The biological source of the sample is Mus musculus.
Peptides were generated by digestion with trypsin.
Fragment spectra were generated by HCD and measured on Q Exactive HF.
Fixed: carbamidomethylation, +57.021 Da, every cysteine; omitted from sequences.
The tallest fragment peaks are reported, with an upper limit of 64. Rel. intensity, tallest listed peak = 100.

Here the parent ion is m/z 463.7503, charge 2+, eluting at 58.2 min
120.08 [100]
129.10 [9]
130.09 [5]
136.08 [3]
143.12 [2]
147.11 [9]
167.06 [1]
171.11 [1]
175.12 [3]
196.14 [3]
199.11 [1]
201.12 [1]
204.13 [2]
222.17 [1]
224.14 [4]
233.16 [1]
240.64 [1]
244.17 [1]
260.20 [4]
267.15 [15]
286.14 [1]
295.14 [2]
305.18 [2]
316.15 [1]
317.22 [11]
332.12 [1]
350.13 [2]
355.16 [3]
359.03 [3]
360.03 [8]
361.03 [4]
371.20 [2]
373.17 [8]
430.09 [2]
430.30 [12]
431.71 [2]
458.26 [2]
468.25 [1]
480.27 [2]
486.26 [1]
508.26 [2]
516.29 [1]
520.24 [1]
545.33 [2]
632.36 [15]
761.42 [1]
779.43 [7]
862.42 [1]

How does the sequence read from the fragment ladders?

The 2+ precursor ion, m/z 463.7503, has neutral mass 925.486 Da.

Series: y; read from: C-terminus; start: water plus a proton (19.018):
y1 147.11: +128.09 = K
y2 260.20: +113.09 = L/I
y3 317.22: +57.02 = G
y4 430.30: +113.08 = L/I
y5 545.33: +115.03 = D
y6 632.36: +87.03 = S
y7 779.43: +147.07 = F
From the last y ion to the whole peptide (MH+): 147.06 = F

The match is FFSDIGLK (calculated mass 925.491 Da). The mass differences alone cannot distinguish L from I.

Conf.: almost certain
Explained peaks: F immonium at 120.08 | y1-H2O+ at 129.10 | y1-NH3+ at 130.09 | internal-IG-CO at 143.12 | y1+ at 147.11 | internal-IG at 171.11 | y2+ at 260.20 | a2+ at 267.15 | internal-DIG at 286.14 | b2+ at 295.14 | internal-SDI at 316.15 | y3+ at 317.22 | internal-FSD-H2O at 332.12 | internal-FSD at 350.13 | internal-SDIG at 373.17 | y4+ at 430.30 | y5+ at 545.33 | y6+ at 632.36 | y7-H2O+ at 761.42 | y7+ at 779.43